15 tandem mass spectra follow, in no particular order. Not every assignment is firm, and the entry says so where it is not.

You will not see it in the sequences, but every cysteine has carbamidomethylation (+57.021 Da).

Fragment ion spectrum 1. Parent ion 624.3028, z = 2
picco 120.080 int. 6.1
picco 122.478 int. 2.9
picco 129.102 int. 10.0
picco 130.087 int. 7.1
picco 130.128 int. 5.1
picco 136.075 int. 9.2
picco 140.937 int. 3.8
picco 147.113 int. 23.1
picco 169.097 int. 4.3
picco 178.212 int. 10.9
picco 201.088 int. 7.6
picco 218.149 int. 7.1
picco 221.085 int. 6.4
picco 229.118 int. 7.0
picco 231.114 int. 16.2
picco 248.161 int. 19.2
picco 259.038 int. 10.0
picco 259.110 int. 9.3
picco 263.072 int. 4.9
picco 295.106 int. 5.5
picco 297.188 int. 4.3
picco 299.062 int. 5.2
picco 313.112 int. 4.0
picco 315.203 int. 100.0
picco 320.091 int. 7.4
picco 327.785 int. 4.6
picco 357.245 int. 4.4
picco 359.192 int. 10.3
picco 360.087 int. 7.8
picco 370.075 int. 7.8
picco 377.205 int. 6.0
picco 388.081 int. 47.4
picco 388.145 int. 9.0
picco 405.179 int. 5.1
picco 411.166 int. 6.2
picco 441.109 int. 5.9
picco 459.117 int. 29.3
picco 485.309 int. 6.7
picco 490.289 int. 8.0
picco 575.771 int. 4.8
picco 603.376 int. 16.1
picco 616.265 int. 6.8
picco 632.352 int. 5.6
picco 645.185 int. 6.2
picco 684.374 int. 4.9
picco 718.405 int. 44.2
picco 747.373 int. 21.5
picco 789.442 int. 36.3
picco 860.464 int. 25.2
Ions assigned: 147.113 y(1), 218.149 y(2), 315.203 y(3), 485.309 y(5), 632.352 y(6), 747.373 y(7), 860.464 y(8), 259.110 b(2), 388.145 b(3), 616.265 b(5), 129.102 y(1)-H2O, 130.087 y(1)-NH3, 231.114 a(2), 320.091 int(DM[+15.9949]G), 120.080 imm. F
Sequence: [-17.0265]-QFEIDM[+15.9949]GIPAK
Certainty: 99%
Modified residues: cyclisation to pyroglutamate on the N-terminus and oxidation on M6; Chemical formula: C56H86N12O18S; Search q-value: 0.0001

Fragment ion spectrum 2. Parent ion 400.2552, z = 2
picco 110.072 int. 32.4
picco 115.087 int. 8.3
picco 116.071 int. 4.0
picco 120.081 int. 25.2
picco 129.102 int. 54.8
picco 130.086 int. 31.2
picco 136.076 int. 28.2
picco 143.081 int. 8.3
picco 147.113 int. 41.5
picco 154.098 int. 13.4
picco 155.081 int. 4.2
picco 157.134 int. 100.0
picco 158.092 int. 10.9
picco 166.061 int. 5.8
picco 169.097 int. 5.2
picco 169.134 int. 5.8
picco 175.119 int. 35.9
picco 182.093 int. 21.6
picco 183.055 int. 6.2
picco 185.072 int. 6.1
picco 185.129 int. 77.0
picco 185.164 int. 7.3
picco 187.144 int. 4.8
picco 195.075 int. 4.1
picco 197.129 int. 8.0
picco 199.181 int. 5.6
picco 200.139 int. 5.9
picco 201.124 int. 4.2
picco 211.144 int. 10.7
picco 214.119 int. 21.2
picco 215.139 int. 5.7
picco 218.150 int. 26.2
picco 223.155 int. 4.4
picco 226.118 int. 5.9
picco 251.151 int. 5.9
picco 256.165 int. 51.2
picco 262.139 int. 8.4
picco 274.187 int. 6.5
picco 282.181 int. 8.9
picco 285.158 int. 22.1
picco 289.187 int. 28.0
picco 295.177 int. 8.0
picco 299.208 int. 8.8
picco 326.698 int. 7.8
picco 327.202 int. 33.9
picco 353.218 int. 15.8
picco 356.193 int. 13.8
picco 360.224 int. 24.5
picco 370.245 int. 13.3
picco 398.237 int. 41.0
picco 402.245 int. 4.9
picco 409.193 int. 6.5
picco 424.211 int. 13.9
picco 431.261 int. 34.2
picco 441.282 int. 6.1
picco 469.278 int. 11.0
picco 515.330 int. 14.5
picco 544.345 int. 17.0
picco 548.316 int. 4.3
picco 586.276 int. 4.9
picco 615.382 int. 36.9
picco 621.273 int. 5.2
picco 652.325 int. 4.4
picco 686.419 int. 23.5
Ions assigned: 147.113 y(1), 218.150 y(2), 289.187 y(3), 360.224 y(4), 431.261 y(5), 544.345 y(6), 615.382 y(7), 686.419 y(8), 185.129 b(2), 256.165 b(3), 129.102 y(1)-H2O, 130.086 y(1)-NH3, 200.139 y(2)-H2O, 201.124 y(2)-NH3, 157.134 a(2), 115.087 int(AA-CO), 143.081 int(AA), 214.119 int(AAA), 285.158 int(AAAA), 327.202 int(AALA)
Sequence: LAALAAAAK
Certainty: 99%
Modified residues: none; Chemical formula: C36H66N10O10; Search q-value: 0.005

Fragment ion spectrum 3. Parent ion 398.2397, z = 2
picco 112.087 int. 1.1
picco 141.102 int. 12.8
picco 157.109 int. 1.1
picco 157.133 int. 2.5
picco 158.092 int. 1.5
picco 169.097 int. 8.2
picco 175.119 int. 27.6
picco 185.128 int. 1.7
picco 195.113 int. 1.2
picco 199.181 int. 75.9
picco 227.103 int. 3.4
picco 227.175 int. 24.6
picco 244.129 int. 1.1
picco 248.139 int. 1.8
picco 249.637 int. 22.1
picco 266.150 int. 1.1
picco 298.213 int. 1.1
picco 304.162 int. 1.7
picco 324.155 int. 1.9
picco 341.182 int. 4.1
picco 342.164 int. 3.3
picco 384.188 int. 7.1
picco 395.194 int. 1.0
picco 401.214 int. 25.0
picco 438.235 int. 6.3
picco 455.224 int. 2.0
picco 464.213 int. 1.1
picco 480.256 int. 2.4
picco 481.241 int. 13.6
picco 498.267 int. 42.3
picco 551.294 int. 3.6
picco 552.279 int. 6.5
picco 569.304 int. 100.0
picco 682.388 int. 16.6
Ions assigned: 175.119 y(1), 304.162 y(2), 401.214 y(3), 498.267 y(4), 249.637 y(4)++, 569.304 y(5), 682.388 y(6), 227.175 b(2), 298.213 b(3), 157.109 y(1)-H2O, 158.092 y(1)-NH3, 384.188 y(3)-NH3, 480.256 y(4)-H2O, 481.241 y(4)-NH3, 551.294 y(5)-H2O, 552.279 y(5)-NH3, 199.181 a(2), 141.102 int(AP-CO), 157.133 int(IA-CO), 169.097 int(AP), 185.128 int(IA), 195.113 int(PP), 227.103 int(PE), 266.150 int(APP), 324.155 int(PPE), 395.194 int(APPE), 112.087 imm. R-NH3
Sequence: IIAPPER
Certainty: 95%
Modified residues: none; Chemical formula: C36H62N10O10; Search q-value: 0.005

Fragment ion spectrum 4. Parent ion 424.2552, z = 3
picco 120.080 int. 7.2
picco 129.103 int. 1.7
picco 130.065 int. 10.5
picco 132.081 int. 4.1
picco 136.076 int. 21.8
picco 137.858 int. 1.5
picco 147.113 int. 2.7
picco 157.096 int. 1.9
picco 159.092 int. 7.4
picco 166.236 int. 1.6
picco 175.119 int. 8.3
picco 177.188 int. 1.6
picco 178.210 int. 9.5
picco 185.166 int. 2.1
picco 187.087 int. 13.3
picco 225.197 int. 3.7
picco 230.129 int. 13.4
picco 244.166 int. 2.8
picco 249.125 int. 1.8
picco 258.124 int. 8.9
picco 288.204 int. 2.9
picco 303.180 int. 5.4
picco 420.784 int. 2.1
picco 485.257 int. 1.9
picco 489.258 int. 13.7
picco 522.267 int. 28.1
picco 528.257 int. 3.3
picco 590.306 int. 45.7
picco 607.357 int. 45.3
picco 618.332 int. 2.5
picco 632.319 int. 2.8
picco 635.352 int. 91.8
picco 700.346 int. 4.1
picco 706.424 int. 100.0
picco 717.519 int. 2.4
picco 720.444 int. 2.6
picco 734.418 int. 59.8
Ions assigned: -
Sequence: unassigned

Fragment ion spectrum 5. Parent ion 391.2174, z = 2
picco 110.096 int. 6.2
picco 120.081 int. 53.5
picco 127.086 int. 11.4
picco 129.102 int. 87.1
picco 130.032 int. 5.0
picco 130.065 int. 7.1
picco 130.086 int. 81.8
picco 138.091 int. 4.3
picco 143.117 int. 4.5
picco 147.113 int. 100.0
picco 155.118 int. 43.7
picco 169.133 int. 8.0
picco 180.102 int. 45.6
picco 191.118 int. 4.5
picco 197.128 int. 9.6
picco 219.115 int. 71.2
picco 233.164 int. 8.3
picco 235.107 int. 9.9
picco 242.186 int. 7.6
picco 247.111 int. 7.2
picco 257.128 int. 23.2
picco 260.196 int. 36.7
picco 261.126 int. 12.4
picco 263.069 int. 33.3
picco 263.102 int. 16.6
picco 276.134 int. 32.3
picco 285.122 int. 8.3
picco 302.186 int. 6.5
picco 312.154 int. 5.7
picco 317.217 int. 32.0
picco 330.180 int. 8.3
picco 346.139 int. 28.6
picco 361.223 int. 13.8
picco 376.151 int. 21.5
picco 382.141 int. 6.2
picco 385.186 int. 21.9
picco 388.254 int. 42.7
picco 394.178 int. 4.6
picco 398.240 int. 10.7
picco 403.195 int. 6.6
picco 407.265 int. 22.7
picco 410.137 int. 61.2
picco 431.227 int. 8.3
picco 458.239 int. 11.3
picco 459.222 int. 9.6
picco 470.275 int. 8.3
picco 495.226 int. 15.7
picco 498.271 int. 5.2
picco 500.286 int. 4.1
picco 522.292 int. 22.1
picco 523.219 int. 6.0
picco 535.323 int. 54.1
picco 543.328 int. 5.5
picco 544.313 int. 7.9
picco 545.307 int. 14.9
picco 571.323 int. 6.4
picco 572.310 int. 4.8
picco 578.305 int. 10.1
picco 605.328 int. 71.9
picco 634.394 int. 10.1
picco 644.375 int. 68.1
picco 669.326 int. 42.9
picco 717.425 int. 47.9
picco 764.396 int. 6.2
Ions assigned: 147.113 y(1), 260.196 y(2), 317.217 y(3), 388.254 y(4), 535.323 y(5), 634.394 y(6), 247.111 b(2), 394.178 b(3), 129.102 y(1)-H2O, 130.086 y(1)-NH3, 242.186 y(2)-H2O, 330.180 b(3)-CH4SO, 458.239 b(5)-CH4SO, 571.323 b(6)-CH4SO, 219.115 a(2), 276.134 int(FAG), 120.081 imm. F
Sequence: M[+15.9949]VFAGLK
Certainty: 95%
Modified residues: oxidation on M1; Chemical formula: C36H60N8O9S; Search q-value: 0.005

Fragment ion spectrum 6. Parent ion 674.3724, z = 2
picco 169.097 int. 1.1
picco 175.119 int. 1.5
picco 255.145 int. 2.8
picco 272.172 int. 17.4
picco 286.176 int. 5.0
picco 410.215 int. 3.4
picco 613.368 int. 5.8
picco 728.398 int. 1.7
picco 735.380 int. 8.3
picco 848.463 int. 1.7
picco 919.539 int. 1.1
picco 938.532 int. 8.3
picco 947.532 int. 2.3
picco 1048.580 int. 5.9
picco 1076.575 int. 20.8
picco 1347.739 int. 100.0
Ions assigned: 175.119 y(1), 272.172 y(2), 1076.575 b(10), 255.145 y(2)-NH3, 1048.580 a(10), 1347.739 precursor
Sequence: RIVTAGYDSIPR
Certainty: 60%

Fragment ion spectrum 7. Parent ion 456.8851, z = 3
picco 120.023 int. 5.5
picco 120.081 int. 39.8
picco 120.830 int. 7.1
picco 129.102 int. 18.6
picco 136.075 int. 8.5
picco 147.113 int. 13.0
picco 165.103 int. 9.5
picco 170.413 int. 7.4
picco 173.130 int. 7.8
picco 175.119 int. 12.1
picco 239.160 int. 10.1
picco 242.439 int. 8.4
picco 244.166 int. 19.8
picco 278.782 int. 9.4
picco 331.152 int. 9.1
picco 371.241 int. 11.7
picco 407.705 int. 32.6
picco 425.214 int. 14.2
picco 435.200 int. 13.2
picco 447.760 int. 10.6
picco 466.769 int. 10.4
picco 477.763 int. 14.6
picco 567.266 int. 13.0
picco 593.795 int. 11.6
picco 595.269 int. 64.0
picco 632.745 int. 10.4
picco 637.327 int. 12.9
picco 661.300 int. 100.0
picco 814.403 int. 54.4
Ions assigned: 147.113 y(1), 435.200 y(3), 661.300 y(5), 331.152 y(5)++, 595.269 b(5), 129.102 y(1)-H2O, 567.266 a(5), 120.081 imm. F
Sequence: FRGM[+15.9949]SIPECQK
Certainty: 80%

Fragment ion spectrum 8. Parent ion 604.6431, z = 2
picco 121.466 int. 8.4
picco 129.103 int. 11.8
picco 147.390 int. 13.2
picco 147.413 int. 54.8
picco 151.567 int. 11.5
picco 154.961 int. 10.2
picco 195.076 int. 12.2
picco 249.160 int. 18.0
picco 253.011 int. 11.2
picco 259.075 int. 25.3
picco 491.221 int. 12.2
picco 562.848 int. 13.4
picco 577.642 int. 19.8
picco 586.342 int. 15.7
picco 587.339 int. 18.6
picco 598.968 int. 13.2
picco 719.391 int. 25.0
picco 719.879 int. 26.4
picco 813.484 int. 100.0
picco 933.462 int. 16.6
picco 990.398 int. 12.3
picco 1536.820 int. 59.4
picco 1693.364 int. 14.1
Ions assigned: -
Sequence: unidentified

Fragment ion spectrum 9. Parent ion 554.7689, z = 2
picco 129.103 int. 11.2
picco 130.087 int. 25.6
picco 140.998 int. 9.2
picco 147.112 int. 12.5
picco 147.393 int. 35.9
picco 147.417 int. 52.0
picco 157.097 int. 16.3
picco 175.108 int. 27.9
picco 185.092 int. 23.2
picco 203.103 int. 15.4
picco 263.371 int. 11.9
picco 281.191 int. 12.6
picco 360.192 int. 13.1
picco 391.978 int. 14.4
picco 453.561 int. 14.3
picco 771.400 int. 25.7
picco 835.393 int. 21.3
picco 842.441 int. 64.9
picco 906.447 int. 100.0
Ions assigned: -
Sequence: no reliable match

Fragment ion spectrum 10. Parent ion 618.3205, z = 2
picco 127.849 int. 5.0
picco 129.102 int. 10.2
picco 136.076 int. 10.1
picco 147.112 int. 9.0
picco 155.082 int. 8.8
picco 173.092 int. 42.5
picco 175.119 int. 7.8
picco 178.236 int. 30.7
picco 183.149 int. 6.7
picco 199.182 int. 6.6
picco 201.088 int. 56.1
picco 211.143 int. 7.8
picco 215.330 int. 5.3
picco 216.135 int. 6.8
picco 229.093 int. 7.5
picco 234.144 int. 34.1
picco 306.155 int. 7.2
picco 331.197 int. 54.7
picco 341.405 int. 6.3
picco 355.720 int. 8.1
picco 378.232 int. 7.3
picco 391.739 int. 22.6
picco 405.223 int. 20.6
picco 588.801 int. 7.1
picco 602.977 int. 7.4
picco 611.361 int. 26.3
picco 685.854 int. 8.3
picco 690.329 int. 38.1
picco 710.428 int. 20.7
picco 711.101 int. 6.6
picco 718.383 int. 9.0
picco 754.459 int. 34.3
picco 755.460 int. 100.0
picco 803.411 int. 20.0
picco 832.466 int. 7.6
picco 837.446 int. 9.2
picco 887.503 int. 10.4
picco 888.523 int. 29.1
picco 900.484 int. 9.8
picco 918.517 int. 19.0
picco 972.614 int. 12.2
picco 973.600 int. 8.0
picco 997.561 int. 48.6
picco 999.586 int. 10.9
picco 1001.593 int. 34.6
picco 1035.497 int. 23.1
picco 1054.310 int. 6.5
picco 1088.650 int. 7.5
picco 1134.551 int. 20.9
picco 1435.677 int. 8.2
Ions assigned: -
Sequence: not identified

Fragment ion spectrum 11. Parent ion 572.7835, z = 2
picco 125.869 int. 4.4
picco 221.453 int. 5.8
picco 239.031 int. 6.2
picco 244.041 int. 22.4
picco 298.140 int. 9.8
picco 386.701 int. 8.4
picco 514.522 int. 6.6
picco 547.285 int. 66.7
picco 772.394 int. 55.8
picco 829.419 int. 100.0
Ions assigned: 547.285 y(5), 772.394 y(7), 386.701 y(7)++, 829.419 y(8), 298.140 b(3)-H2O
Sequence: DSIGPQPSTSR
Certainty: 90%
Modified residues: none; Chemical formula: C46H77N15O19; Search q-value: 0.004

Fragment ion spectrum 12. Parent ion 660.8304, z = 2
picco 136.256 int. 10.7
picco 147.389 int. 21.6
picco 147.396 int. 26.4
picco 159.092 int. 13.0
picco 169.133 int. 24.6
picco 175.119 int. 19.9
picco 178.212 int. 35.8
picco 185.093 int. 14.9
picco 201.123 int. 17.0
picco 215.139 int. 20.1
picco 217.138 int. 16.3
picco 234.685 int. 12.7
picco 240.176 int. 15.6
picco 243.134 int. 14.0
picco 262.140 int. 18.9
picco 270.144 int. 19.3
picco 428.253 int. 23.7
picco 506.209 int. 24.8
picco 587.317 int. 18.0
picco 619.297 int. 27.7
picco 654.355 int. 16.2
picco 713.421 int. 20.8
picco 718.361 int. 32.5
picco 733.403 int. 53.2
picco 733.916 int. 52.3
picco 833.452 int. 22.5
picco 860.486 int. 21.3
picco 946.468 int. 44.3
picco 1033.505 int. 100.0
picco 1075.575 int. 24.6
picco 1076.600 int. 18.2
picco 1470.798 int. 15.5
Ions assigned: 262.140 y(2), 506.209 y(4), 619.297 y(5), 718.361 y(6), 946.468 y(8), 1033.505 y(9), 270.144 b(3)-H2O
Sequence: SSLSDIVLEDDK
Certainty: 98%
Modified residues: none; Chemical formula: C55H93N13O24; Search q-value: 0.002

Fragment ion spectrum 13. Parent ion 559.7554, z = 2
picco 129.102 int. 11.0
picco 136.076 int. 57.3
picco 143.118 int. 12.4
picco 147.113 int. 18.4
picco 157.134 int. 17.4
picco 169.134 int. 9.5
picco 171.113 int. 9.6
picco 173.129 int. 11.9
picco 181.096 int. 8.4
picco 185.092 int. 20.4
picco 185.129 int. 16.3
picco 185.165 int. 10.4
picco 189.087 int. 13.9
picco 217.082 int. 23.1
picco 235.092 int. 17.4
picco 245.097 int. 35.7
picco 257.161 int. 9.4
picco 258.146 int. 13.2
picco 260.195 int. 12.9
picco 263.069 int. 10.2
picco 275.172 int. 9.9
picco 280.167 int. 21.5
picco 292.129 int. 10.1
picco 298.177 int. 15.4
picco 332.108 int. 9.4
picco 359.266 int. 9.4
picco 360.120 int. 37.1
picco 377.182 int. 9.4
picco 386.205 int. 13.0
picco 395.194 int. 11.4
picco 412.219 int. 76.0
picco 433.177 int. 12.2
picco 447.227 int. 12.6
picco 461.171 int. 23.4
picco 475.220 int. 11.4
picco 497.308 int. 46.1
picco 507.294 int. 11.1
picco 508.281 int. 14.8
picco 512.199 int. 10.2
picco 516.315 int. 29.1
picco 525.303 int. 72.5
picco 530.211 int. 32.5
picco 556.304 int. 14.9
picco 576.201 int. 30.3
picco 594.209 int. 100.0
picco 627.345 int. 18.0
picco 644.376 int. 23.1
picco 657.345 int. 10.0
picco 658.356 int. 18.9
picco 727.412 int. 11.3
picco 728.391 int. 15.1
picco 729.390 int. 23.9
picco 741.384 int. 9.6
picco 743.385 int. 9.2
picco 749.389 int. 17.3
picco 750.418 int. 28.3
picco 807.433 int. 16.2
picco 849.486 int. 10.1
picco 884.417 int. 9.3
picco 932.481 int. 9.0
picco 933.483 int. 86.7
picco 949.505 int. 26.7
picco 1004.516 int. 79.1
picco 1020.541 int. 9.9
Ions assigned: -
Sequence: unassigned

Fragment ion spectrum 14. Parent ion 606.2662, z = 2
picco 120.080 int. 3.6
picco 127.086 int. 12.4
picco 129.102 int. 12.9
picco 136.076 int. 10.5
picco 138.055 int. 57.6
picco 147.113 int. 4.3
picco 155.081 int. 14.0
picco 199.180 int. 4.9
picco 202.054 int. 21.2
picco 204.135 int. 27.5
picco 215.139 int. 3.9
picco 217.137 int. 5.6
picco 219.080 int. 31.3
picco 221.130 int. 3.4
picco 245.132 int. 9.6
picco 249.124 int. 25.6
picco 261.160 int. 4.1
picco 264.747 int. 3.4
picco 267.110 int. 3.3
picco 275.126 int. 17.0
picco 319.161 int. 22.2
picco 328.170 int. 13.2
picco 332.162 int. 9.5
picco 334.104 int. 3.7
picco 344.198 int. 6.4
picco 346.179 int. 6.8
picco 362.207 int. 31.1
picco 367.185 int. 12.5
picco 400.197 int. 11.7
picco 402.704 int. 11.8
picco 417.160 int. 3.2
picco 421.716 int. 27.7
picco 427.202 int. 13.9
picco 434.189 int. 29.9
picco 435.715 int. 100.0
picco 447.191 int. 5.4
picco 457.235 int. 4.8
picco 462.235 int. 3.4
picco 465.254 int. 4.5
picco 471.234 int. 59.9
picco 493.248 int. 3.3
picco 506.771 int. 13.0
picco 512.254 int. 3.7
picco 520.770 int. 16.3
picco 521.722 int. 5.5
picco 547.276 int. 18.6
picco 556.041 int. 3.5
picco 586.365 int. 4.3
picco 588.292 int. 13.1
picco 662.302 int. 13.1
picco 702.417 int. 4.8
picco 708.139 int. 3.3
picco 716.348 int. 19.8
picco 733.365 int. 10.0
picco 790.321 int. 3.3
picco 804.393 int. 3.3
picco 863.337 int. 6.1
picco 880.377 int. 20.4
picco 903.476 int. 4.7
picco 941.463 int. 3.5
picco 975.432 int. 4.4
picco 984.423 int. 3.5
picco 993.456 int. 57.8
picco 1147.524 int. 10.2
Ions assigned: -
Sequence: unidentified

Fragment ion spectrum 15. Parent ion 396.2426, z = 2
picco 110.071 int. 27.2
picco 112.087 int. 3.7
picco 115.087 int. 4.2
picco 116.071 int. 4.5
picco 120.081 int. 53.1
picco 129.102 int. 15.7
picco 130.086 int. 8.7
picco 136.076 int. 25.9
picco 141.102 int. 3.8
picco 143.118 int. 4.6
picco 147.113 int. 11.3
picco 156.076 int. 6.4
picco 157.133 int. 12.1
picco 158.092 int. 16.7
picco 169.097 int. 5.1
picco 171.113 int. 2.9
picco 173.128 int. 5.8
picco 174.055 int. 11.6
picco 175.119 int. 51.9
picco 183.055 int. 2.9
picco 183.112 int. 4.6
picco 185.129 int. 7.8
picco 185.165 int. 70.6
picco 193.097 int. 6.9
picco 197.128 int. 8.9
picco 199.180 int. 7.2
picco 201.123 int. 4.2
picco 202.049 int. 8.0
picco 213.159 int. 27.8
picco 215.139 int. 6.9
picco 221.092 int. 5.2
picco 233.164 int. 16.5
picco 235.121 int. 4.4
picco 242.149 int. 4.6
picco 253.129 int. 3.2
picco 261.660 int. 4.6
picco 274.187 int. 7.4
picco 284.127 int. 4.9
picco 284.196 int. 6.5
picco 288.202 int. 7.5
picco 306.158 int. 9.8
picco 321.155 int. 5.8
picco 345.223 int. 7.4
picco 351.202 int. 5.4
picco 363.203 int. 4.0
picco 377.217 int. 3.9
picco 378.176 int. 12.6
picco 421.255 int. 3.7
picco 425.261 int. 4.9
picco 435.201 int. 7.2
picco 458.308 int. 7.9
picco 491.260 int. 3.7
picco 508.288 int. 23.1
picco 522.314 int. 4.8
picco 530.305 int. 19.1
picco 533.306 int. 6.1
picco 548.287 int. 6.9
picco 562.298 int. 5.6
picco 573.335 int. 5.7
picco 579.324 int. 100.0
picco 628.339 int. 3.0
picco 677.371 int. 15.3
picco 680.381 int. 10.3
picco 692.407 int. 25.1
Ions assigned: -
Sequence: no confident match

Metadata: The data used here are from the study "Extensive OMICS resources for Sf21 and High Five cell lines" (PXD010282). The study covers Spodoptera frugiperda and Trichoplusia ni. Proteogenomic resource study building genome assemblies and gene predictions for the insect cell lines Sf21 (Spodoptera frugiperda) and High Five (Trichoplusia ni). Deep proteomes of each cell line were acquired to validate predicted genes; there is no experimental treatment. The sample was digested using trypsin. Fragments with a clear isotope pattern were recalculated as singly charged ions.